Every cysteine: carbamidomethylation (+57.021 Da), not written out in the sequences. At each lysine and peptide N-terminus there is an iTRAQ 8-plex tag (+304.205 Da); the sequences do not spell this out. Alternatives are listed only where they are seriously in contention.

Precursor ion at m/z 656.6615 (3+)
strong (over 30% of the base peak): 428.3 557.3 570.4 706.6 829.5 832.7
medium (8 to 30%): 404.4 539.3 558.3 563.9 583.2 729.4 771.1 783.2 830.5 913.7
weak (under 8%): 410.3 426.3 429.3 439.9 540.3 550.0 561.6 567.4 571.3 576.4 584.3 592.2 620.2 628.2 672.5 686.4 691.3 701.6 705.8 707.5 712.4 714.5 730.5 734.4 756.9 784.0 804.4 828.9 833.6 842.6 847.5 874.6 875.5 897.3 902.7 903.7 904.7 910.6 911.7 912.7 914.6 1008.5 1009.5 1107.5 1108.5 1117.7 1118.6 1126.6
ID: VYFDFQIGDEPVGR + a sodium ion in place of a proton (+21.982 Da) (site open) [90%]
Protein match: Peptidyl-prolyl cis-trans isomerase B (Ppib, P24368)
Precursor neutral mass: 1966.963 Da
Peak labels:
ion	m/z
y4	428.3
y5	557.3
y6	672.5
y7	729.4
y8	842.6
y10	1117.7
y12²⁺	701.6
y13²⁺	783.2
b1	404.4
b2	567.4
b3	714.5
b6	1126.6
b6²⁺	563.9
b9²⁺	706.6
b10²⁺	771.1
y4-H2O	410.3
a3	686.4
y5-H2O or a2	539.3
y4+i	429.3
y5+i	558.3
y7+i	730.5
y10+i	1118.6

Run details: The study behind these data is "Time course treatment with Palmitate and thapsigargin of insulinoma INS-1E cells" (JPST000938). The sample under study is from Rattus rattus. Conditions of this sample: material: INS-1E insulinoma cells; strain: INS-1E. Peptides were produced with trypsin as the protease. Mass spectrometer LTQ Orbitrap Velos, fragmentation CID. Fragment m/z values are accurate only to about 0.5.